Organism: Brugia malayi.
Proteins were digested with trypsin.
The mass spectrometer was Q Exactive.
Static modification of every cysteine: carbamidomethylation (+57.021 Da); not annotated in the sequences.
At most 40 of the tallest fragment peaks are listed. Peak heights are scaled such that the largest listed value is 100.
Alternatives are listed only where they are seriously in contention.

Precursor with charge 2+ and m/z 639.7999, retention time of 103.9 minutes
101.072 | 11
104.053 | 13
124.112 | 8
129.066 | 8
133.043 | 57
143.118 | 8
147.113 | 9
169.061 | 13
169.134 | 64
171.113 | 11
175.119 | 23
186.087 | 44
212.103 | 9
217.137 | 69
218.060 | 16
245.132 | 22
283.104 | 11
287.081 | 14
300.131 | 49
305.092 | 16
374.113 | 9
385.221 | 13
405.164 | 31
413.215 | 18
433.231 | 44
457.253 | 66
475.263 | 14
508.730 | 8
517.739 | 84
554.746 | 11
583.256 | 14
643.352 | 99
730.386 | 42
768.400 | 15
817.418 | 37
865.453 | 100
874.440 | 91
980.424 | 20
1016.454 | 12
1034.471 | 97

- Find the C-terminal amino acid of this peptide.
  That is arginine (R).

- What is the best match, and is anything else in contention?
  LMCGSSPASNVR
Estimated confidence: 0.99

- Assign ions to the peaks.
  y1 at 175.119; y4 at 475.263; y6 at 643.352; y7 at 730.386; y8 at 817.418; y9 at 874.440; y10 at 1034.471; y10(2+) at 517.739; y11(2+) at 583.256; b2 at 245.132; b3 at 405.164; y4-18 at 457.253; y10-18 at 1016.454; y10-18(2+) at 508.730; a2 at 217.137; internal CG at 218.060; internal CGS-18 at 287.081; internal CGS at 305.092; immonium M at 104.053; immonium C(cam) at 133.043

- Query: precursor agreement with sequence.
  The computed m/z is 639.8001; the error is therefore -0.3 ppm.

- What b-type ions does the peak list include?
  b2 and b3.